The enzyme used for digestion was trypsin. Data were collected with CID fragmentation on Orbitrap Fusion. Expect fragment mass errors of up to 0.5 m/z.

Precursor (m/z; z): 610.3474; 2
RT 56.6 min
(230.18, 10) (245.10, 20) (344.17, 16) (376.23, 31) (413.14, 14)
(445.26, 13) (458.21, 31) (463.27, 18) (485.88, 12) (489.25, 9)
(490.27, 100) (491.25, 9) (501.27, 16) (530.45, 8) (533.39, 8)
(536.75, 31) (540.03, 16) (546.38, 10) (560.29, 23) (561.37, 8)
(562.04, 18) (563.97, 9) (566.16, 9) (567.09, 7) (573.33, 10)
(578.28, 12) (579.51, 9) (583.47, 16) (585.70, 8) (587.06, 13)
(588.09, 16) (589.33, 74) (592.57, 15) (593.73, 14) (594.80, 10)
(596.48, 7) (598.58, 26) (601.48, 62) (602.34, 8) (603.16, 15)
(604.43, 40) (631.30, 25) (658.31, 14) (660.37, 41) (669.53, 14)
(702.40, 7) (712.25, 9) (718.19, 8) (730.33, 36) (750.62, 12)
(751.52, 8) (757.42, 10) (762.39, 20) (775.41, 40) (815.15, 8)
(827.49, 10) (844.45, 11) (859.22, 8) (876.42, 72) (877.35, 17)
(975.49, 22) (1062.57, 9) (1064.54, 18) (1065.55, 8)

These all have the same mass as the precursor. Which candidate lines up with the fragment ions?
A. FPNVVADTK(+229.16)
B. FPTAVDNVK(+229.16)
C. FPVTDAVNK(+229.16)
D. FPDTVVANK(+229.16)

FPVTDAVNK(+229.16), choice C.

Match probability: 0.99
Peaks accounted for: b2+ (245.10) | b3+ (344.17) | y1+ (376.23) | b4+ (445.26) | y2+ (490.27) | y2+ isotope (491.25) | y8++ (536.75) | b5+ (560.29) | b5+ isotope (561.37) | y3+ (589.33) | precursor-H2O++ (601.48) | b6+ (631.30) | y4+ (660.37) | a7+ (702.40) | b7-H2O+ (712.25) | b7+ (730.33) | y5-H2O+ (757.42) | y5+ (775.41) | b8+ (844.45) | y6+ (876.42) | y6+ isotope (877.35) | y7+ (975.49)